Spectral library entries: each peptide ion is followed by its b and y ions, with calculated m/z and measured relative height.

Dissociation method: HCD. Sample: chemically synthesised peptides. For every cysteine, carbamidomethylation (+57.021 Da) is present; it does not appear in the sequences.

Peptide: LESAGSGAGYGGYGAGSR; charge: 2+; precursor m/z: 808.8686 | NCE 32
<peaks>
175.12 ... 0.07 (y1)
243.13 ... 0.46 (b2)
262.15 ... 0.03 (y2)
319.17 ... 0.13 (y3)
330.17 ... 0.22 (b3)
390.21 ... 0.06 (y4)
401.20 ... 0.02 (b4)
444.20 ... 0.01 (y9^2)
447.23 ... 0.23 (y5)
458.22 ... 0.03 (b5)
472.71 ... 0.01 (y10^2)
508.23 ... 0.01 (y11^2)
536.74 ... 0.01 (y12^2)
545.26 ... 0.02 (b6)
580.26 ... 0.02 (y13^2)
602.28 ... 0.02 (b7)
608.77 ... 0.03 (y14^2)
610.29 ... 0.09 (y6)
644.29 ... 0.01 (y15^2)
667.32 ... 0.21 (y7)
673.32 ... 0.02 (b8)
687.81 ... 0.02 (y16^2)
724.34 ... 0.79 (y8)
730.34 ... 0.01 (b9)
887.40 ... 0.30 (y9)
893.40 ... 0.01 (b10)
944.42 ... 1.00 (y10)
950.42 ... 0.01 (b11)
1015.46 ... 0.31 (y11)
1072.48 ... 0.64 (y12)
1159.51 ... 0.34 (y13)
1216.53 ... 0.67 (y14)
1287.57 ... 0.17 (y15)
1374.60 ... 0.35 (y16)
1503.65 ... 0.02 (y17)
</peaks>

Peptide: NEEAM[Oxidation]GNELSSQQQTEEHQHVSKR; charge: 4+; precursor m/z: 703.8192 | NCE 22
<peaks>
244.09 ... 0.59 (b2)
373.14 ... 0.21 (b3)
444.17 ... 0.12 (b4)
502.92 ... 0.03 (y12^3)
545.60 ... 0.04 (y13^3)
574.62 ... 0.16 (y14^3)
575.29 ... 0.09 (y9^2)
591.21 ... 0.09 (b5)
603.63 ... 0.23 (y15^3)
625.82 ... 0.17 (y10^2)
641.32 ... 0.10 (y16^3)
648.23 ... 0.04 (b6)
684.33 ... 0.05 (y17^3)
689.84 ... 0.31 (y11^2)
722.35 ... 0.04 (y18^3)
741.36 ... 0.27 (y19^3)
753.87 ... 0.42 (y12^2)
762.27 ... 0.03 (b7)
790.37 ... 0.39 (y20^3)
814.05 ... 0.70 (y21^3)
817.90 ... 0.13 (y13^2)
857.06 ... 1.00 (y22^3)
861.42 ... 0.36 (y14^2)
891.31 ... 0.34 (b8)
904.94 ... 0.93 (y15^2)
961.48 ... 0.12 (y16^2)
1004.40 ... 0.07 (b9)
</peaks>

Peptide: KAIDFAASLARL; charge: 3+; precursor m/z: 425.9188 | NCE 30
<peaks>
132.10 ... 0.02 (y1)
200.14 ... 0.01 (b2)
236.67 ... 0.06 (y4^2)
280.18 ... 0.06 (y5^2)
288.20 ... 0.04 (y2)
313.22 ... 0.06 (b3)
315.70 ... 0.02 (y6^2)
323.68 ... 0.04 (b6^2)
359.24 ... 0.71 (y3)
402.72 ... 0.01 (b8^2)
428.25 ... 0.28 (b4)
472.32 ... 0.46 (y4)
482.27 ... 0.01 (y9^2)
559.36 ... 1.00 (y5)
575.32 ... 0.69 (b5)
630.39 ... 0.60 (y6)
646.36 ... 0.52 (b6)
701.43 ... 0.04 (y7)
717.39 ... 0.14 (b7)
804.43 ... 0.06 (b8)
848.50 ... 0.01 (y8)
</peaks>

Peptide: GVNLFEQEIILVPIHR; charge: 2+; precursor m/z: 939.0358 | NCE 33
<peaks>
157.10 ... 0.06 (b2)
175.12 ... 0.15 (y1)
271.14 ... 0.38 (b3)
312.18 ... 0.06 (y2)
384.22 ... 0.13 (b4)
522.31 ... 1.00 (y4)
531.29 ... 0.05 (b5)
621.38 ... 0.23 (y5)
660.34 ... 0.03 (b6)
734.47 ... 0.27 (y6)
788.39 ... 0.04 (b7)
847.55 ... 0.31 (y7)
917.44 ... 0.10 (b8)
960.64 ... 0.21 (y8)
1030.52 ... 0.06 (b9)
1089.68 ... 0.18 (y9)
1143.60 ... 0.04 (b10)
1217.74 ... 0.21 (y10)
1346.78 ... 0.27 (y11)
1493.85 ... 0.19 (y12)
</peaks>

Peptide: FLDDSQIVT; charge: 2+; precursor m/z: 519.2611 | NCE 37
<peaks>
120.07 ... 1.00 (y1)
219.13 ... 0.30 (y2)
261.16 ... 0.26 (b2)
491.21 ... 0.35 (b4)
578.25 ... 0.15 (b5)
706.30 ... 0.20 (b6)
</peaks>

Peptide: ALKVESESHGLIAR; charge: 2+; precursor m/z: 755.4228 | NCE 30
<peaks>
175.12 ... 0.12 (y1)
185.13 ... 0.04 (b2)
246.16 ... 0.10 (y2)
313.22 ... 0.14 (b3)
359.24 ... 0.09 (y3)
412.29 ... 0.44 (b4)
472.32 ... 0.03 (y4)
485.26 ... 0.02 (y9^2)
529.35 ... 0.19 (y5)
541.33 ... 0.16 (b5)
549.78 ... 0.06 (y10^2)
576.31 ... 0.01 (b11^2)
599.31 ... 0.16 (y11^2)
628.37 ... 0.03 (b6)
663.36 ... 0.83 (y12^2)
666.40 ... 0.16 (y6)
719.90 ... 0.10 (y13^2)
753.44 ... 0.30 (y7)
757.41 ... 0.03 (b7)
844.44 ... 0.02 (b8)
882.48 ... 0.16 (y8)
969.51 ... 0.59 (y9)
981.50 ... 0.05 (b9)
1038.52 ... 0.03 (b10)
1098.55 ... 1.00 (y10)
1151.61 ... 0.05 (b11)
1197.62 ... 0.77 (y11)
1264.69 ... 0.04 (b12)
1325.72 ... 0.10 (y12)
1335.73 ... 0.04 (b13)
</peaks>